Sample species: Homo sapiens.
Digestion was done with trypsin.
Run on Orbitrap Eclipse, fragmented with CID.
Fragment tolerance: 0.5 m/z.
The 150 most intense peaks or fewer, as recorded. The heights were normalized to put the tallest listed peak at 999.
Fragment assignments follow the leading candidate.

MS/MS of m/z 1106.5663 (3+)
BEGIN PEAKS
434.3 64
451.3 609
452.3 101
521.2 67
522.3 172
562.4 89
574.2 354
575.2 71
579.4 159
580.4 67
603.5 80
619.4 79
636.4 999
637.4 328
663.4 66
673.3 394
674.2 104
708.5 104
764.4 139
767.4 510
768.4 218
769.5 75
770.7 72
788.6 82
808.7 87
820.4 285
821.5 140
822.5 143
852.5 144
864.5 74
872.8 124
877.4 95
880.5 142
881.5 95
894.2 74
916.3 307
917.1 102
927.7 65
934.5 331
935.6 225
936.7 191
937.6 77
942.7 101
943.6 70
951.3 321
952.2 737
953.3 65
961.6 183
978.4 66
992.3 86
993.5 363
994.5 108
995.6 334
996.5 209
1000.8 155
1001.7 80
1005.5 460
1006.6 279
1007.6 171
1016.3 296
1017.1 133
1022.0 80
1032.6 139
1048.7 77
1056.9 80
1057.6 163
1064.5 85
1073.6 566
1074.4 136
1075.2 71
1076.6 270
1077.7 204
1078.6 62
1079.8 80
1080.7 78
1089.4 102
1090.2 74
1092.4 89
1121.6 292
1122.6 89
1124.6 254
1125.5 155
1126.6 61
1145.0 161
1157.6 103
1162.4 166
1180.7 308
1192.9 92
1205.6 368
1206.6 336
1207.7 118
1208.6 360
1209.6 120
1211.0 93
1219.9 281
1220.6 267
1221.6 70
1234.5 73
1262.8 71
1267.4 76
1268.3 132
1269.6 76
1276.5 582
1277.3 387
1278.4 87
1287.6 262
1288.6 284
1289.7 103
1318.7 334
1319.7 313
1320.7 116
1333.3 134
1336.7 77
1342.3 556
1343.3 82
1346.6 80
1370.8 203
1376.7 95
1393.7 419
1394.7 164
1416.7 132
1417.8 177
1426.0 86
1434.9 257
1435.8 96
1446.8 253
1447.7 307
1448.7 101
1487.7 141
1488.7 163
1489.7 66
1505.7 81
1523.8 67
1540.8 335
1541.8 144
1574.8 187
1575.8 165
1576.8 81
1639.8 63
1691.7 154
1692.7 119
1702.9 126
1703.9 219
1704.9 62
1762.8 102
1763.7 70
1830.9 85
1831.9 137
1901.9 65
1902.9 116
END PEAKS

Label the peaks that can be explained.
451.3 is y1, 452.3 is y1 iso1, 562.4 is b2 or y2-NH3, 579.4 is y2, 580.4 is y2 iso1, 619.4 is y3-NH3, 636.4 is y3, 637.4 is y3 iso1, 663.4 is b3, 764.4 is b4, 767.4 is y4, 768.4 is y4 iso1, 880.5 is y5, 881.5 is y5 iso1, 916.3 is b14++, 934.5 is b6, 935.6 is b6 iso1, 942.7 is b15-H2O++, 951.3 is b15++, 978.4 is y6-NH3, 995.6 is y6, 996.5 is y6 iso1, 1000.8 is y14++, 1005.5 is b7, 1006.6 is b7 iso1, 1016.3 is b16++, 1076.6 is b8, 1077.7 is b8 iso1, 1121.6 is y16++, 1124.6 is y7, 1125.5 is y7 iso1, 1192.9 is y18++, 1205.6 is b9, 1206.6 is b9 iso1, 1219.9 is b19++, 1276.5 is b20++, 1287.6 is y8, 1318.7 is b10, 1319.7 is b10 iso1, 1416.7 is y9, 1446.8 is b11, 1487.7 is y10, 1488.7 is y10 iso1, 1574.8 is b12, 1575.8 is b12 iso1, 1702.9 is b13, 1830.9 is b14, 1901.9 is b15

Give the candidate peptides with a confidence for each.
[TMTpro]-EQTTGLAAELQQQQAEYEDLMGQK[TMTpro] (99%)

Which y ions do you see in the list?
y1, y2, y3, y4, y5, y6, y7, y8, y9, y10, y14, y16 and y18.

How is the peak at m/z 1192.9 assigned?
Peak m/z 1192.9 -> y18++: the last 18 residues (AAELQQQQAEYEDLMGQK), charge 2+.